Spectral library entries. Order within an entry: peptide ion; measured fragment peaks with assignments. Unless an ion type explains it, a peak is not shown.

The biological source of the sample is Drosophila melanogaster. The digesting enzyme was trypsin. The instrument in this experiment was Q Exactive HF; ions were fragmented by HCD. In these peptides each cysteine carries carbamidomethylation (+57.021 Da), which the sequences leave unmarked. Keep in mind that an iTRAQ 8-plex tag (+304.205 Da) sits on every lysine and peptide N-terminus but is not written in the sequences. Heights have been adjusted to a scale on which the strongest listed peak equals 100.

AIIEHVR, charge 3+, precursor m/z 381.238
110.071 67 imm H
175.119 58 y1+
274.187 10 y2+
305.210 13 tag ion
376.246 100 b1+
394.221 10 y3-NH3+
411.243 31 y3+
540.287 9 y4+
653.371 11 y5+
Probability correct: 0.99